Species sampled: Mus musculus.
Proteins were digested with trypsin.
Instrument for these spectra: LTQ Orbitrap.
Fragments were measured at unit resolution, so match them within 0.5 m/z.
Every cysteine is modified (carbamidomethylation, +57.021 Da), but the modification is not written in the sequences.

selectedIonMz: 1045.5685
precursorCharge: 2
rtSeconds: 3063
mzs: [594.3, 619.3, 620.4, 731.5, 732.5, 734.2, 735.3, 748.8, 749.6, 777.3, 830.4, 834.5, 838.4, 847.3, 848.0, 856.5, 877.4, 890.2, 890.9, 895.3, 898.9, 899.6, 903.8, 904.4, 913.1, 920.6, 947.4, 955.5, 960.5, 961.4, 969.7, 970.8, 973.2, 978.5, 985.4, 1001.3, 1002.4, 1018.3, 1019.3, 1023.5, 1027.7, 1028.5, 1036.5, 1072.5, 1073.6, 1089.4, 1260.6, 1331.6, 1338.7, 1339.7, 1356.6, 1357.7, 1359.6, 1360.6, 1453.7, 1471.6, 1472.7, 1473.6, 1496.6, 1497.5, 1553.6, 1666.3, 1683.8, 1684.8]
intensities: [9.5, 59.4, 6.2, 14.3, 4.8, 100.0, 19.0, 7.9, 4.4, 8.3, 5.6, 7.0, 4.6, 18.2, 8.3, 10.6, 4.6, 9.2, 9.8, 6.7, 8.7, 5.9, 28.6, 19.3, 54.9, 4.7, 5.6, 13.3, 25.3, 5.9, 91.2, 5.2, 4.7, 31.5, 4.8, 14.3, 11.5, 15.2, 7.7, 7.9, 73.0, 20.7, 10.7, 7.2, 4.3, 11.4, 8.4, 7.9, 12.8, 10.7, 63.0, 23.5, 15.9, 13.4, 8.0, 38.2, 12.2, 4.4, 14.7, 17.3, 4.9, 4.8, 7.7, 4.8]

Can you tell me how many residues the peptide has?
The peptide is 20 residues long.

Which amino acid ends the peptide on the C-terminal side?
Lysine, written K.

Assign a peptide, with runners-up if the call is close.
IMR(+6.02)PDDANVAGNVHGGTILK(+6.02) (0.99)

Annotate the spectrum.
594.3 y6
731.5 y7 +H
830.4 y8 +V
1072.5 y11 +AGN
1356.6 y14 +ANV
1471.6 y15 +D
1683.8 y17 +PD
619.3 b5
734.2 b6 +D
1018.3 b9 +ANV
1089.4 b10 +A
1260.6 b12 +GN
1359.6 b13 +V
1496.6 b14 +H
748.8 b14 2+
1553.6 b15 +G
856.5 b17 2+ +GT
913.1 b18 2+ +I
969.7 b19 2+ +L
1453.7 y15-H2O
1331.6 a13
777.3 a7 or b15 2+
1001.3 b9-NH3 or y10
1036.5 precursor-H2O 2+
620.4 b5 iso1
732.5 y7 iso1
735.3 b6 iso1
1019.3 b9 iso1
1073.6 y11 iso1
1357.7 y14 iso1
1360.6 b13 iso1
1472.7 y15 iso1
1684.8 y17 iso1